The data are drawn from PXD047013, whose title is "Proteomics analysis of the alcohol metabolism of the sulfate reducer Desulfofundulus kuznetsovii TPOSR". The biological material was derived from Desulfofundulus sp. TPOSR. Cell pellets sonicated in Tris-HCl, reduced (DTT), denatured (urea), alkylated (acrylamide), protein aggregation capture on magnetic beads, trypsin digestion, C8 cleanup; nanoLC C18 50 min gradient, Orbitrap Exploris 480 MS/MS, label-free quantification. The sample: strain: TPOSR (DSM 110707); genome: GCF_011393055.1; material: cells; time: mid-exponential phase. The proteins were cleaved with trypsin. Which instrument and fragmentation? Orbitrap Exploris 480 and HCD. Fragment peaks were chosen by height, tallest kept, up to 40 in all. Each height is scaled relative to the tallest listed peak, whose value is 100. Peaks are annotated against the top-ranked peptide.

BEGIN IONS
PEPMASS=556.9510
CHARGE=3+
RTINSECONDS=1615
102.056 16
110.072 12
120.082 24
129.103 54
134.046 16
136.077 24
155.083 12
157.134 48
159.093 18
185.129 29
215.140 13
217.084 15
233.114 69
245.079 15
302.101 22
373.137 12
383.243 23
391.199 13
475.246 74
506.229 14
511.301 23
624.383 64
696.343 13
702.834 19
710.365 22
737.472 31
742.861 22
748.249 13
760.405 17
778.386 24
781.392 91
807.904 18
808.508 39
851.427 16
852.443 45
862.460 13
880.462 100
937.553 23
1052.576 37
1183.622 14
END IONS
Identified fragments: immonium E (102.06); immonium H (110.07); y1-H2O (129.10); a2 (157.13); b2 (185.13); internal-GDE (302.10); internal-AGDE (373.14); y3 (383.24); y4 (511.30); y5 (624.38); y6 (737.47); y13^2+ (742.86); y14^2+ (778.39); y7 (808.51); y8 (937.55); y9 (1052.58); y10 (1183.62)
Assignment: IAGDEMDEAIIQHVK - 0.99
Calculated monoisotopic mass: 1667.8189 Da; Share of listed intensity explained: 42%; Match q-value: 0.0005